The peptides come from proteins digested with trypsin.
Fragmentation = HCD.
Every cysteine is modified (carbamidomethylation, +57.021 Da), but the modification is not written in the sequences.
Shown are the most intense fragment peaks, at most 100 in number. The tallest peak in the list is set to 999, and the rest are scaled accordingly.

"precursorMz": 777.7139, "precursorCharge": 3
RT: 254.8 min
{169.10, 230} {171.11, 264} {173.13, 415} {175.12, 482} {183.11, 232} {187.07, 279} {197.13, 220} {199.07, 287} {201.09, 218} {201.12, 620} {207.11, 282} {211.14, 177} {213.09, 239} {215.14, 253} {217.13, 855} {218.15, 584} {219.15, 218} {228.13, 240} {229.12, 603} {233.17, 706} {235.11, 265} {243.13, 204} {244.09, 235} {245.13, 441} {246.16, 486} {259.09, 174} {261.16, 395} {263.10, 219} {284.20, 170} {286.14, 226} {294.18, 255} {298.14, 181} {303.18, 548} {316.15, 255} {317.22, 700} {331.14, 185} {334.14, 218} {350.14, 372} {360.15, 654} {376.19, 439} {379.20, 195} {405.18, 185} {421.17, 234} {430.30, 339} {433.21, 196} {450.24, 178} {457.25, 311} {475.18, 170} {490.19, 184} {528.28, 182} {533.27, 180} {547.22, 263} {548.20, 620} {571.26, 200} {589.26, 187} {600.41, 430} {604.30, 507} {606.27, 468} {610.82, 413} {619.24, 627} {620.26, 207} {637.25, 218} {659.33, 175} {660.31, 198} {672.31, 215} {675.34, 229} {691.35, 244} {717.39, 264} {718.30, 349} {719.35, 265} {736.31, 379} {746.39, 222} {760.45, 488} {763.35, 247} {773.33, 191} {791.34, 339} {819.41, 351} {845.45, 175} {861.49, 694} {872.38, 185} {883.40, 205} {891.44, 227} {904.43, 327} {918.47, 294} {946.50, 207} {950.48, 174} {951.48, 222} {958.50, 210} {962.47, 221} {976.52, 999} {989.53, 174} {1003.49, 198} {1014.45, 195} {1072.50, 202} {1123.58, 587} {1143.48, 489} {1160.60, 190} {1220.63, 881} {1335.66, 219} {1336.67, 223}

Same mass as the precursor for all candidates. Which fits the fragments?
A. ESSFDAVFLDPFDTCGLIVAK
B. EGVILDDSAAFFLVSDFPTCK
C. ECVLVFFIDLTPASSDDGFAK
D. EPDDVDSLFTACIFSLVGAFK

Candidate A: ESSFDAVFLDPFDTCGLIVAK.

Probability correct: 0.99
Peak identities:
| m/z | ion |
|---|---|
| 199.07 | b2-H2O+ |
| 201.12 | y2-NH3+ |
| 218.15 | y2+ |
| 284.20 | int(GLI) |
| 286.14 | int(DAV) |
| 317.22 | y3+ |
| 331.14 | int(CGL) |
| 334.14 | int(FDA) |
| 350.14 | int(SFD) |
| 360.15 | int(DPF) |
| 376.19 | int(FLD) |
| 421.17 | int(SFDA) |
| 430.30 | y4+ |
| 433.21 | int(FDAV) |
| 475.18 | int(DPFD) |
| 548.20 | b5-H2O+ |
| 600.41 | y6+ |
| 610.82 | y11++ |
| 619.24 | b6-H2O+ |
| 637.25 | b6+ |
| 659.33 | y12-H2O++ |
| 718.30 | b7-H2O+ |
| 736.31 | b7+ |
| 760.45 | y7+ |
| 861.49 | y8+ |
| 883.40 | b8+ |
| 958.50 | y9-H2O+ |
| 976.52 | y9+ |
| 1123.58 | y10+ |
| 1220.63 | y11+ |
| 1335.66 | y12+ |
| 1336.67 | y12+ isotope |